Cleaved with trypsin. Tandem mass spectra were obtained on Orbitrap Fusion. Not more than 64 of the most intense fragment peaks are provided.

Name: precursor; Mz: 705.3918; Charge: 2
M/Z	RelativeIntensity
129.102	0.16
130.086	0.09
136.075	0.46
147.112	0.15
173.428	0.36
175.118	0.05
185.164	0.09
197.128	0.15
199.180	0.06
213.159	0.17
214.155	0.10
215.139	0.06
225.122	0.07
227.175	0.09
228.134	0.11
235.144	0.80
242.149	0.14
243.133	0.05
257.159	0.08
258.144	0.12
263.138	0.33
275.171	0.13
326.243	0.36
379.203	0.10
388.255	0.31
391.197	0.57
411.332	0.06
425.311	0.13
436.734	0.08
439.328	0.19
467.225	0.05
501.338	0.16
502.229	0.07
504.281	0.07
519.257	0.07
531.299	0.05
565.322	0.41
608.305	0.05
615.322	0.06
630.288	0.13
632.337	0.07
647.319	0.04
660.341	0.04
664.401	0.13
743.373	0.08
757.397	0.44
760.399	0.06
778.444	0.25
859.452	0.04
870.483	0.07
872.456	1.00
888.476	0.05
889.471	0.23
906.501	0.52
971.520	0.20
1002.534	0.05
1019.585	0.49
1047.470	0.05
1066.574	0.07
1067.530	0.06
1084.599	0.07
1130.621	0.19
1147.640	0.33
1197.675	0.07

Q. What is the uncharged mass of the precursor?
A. 1408.769 Da. Working: subtract the proton mass 1.00728 from the m/z, then multiply by 2.

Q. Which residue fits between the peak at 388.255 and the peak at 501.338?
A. The gap equals 113.083 and corresponds to leucine or isoleucine (L/I), which has a residue mass of 113.084.

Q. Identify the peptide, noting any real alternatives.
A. YVQIQNYILQK - very high, 99%

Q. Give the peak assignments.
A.
  235.144 a2
  391.197 b3
  906.501 y7
  1019.585 y8
  136.075 imm. Y
  1147.640 y9
  263.138 b2
  388.255 y3
  778.444 y6
  889.471 y7-NH3
  1130.621 y9-NH3
  129.102 y1-H2O
  501.338 y4
  147.112 y1
  242.149 int(QI)
  664.401 y5
  275.171 y2
  258.144 y2-NH3
  228.134 int(VQ)
  214.155 int(QI-CO)
  227.175 int(IL)
  130.086 y1-NH3
  257.159 y2-H2O
  632.337 b5
  504.281 b4
  519.257 int(IQNY)
  199.180 int(IL-CO)

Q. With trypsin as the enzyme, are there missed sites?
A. Missed cleavages: none.

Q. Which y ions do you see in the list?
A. y1, y2, y3, y4, y5, y6, y7, y8 and y9.

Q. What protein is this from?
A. GntR family transcriptional regulator (ABID13_002998, A0A3E2VNP5, Enterocloster citroniae), residues 13 to 23 (shared; other genes: 2).